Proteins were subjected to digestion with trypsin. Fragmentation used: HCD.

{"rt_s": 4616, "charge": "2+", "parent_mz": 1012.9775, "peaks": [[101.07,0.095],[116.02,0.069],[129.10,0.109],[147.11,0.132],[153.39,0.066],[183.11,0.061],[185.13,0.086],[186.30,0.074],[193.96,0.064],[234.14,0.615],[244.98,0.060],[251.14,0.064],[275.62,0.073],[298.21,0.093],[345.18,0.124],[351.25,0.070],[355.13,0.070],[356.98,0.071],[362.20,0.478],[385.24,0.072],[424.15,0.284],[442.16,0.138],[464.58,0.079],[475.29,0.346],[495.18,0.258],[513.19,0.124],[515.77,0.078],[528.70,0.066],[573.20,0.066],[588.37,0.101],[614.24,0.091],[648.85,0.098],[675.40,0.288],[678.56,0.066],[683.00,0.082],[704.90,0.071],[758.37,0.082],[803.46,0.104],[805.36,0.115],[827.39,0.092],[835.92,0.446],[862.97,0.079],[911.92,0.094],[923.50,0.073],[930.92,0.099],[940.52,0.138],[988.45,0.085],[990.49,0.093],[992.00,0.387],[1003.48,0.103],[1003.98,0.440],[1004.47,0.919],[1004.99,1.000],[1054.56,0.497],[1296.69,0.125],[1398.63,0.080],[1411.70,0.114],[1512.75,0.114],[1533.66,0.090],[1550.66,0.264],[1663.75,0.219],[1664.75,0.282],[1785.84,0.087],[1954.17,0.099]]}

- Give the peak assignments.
  101.07 = immonium Q, 129.10 = y1-H2O, 147.11 = y1, 234.14 = y2, 345.18 = y3-NH3, 355.13 = b3, 362.20 = y3, 424.15 = b4-H2O, 442.16 = b4, 475.29 = y4, 495.18 = b5-H2O, 513.19 = b5, 588.37 = y5, 614.24 = b6, 648.85 = y11^2+, 675.40 = y6, 803.46 = y7, 835.92 = y15^2+, 923.50 = y8-NH3, 930.92 = b17-H2O^2+, 940.52 = y8, 1003.98 = p-H2O^2+, 1004.47 = p-NH3^2+, 1054.56 = y9, 1296.69 = y11, 1512.75 = y13, 1533.66 = b14-NH3, 1550.66 = b14, 1663.75 = b15, 1664.75 = b15 M+1

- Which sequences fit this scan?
  [Gln->pyro-Glu]-QNESATDEINHQSLIQSK
Chance of being right: 99%

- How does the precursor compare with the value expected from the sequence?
  The calculated m/z comes out at 1012.9796, for an error of -2.1 ppm.

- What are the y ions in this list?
  y1, y2, y3, y4, y5, y6, y7, y8, y9, y11, y13 and y15.

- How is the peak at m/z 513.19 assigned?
  That's b5 at m/z 513.19, in other words the first 5 residues (QNESA), charge 1+.